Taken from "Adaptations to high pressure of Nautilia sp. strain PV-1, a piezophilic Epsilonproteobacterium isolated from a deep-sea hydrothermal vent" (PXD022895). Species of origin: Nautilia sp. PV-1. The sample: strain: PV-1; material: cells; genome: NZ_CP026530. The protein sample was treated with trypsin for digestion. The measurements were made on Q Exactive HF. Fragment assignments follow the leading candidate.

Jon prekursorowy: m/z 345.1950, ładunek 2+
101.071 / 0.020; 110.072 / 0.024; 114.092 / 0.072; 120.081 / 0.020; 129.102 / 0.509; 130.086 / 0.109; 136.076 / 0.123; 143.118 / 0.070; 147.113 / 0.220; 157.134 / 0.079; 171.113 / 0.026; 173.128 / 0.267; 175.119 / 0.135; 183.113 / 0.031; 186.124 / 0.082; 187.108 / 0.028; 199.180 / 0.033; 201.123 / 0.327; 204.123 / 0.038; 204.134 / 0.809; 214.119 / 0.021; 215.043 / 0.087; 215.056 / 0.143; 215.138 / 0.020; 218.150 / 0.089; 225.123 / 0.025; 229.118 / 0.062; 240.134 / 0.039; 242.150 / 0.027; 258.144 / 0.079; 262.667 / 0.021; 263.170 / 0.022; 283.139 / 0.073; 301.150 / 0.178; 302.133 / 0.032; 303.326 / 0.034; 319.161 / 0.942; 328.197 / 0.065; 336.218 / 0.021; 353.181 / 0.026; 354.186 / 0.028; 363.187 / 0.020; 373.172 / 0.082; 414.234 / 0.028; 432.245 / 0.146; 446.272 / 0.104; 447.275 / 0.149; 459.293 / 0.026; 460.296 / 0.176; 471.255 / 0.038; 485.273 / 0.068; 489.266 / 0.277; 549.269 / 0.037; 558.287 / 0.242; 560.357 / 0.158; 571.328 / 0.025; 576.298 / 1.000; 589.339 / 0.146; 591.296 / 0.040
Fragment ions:
576.298,y6
319.161,y3
204.134,y2
129.102,y1-18
201.123,b2
489.266,y5
173.128,a2
558.287,y6-18
147.113,y1
301.150,y3-18
432.245,y4
130.086,y1-17
373.172,internal SGIN[Deamidated]
186.124,y2-18
258.144,b3
143.118,internal GI-28
229.118,internal IN[Deamidated]
240.134,b3-18
302.133,y3-17
183.113,b2-18
187.108,y2-17
414.234,y4-18
171.113,internal GI
Leading candidate: ISGIN[Deamidated]GK (0.99)
Modified residues: deamidation on N5
Elemental formula: C29H52N8O11
Calculated mass: 688.3756 Da
Precursor mass error: -0.2 ppm
Backbone bonds with an ion: 6 of 6
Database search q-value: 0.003
Measured neutral mass: 688.375 Da
Order taken from the database: none